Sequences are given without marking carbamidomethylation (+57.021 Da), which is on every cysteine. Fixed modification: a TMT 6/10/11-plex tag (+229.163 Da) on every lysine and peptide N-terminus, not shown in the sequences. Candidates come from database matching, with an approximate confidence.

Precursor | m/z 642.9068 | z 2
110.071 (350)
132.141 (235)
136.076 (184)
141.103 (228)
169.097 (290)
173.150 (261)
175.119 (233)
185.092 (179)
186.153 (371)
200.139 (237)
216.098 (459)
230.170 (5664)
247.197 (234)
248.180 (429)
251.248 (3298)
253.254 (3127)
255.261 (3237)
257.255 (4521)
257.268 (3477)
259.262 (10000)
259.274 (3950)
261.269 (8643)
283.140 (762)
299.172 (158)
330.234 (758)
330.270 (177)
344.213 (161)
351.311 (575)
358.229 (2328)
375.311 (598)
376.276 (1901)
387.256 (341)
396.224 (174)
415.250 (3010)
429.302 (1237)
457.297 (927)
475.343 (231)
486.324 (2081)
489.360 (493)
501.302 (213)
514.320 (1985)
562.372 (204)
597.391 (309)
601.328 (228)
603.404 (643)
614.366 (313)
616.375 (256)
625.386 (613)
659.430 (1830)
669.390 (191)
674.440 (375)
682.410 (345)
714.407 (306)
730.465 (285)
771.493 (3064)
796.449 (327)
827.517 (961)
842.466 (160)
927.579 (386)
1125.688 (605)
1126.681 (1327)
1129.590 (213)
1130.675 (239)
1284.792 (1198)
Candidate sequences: {"QGVPANLK": "99%"}
Modified residues: only the fixed ones; Elemental formula: C52[13C]8H103N13[15N]2O15; Calculated monoisotopic mass: 1283.7967 Da; Precursor mass error: +1.8 ppm; Explained intensity: 30%; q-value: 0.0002; Source protein: CD109 antigen (MGAL_10B009140, A0A8B6GYA0); Residues: 1470-1477; Taxon: Mytilus galloprovincialis; Measured neutral mass: 1283.799 Da; Stretches of unproven order: none
Annotated peaks:
230.170 tag ion
283.140 PAN internal
299.172 ANL internal
330.234 a1
358.229 b1
376.276 y1
387.256 a2
396.224 PANL internal
415.250 b2
486.324 a3
489.360 y2
514.320 b3
603.404 y3
674.440 y4
682.410 b5
771.493 y5
796.449 b6
927.579 y7

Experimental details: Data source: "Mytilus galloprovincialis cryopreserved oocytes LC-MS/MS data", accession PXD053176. This one is from Mytilus galloprovincialis. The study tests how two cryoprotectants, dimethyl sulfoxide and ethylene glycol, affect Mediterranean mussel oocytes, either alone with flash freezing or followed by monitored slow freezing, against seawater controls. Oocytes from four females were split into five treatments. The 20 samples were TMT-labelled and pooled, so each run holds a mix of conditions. Sample details: material: oocytes; multiplexed conditions: seawater control, DMSO 1.5 M, ethylene glycol 1.5 M, each cryoprotectant with flash freezing or monitored slow freezing; fraction: 6. Digest: trypsin. MS used: LTQ Orbitrap Elite.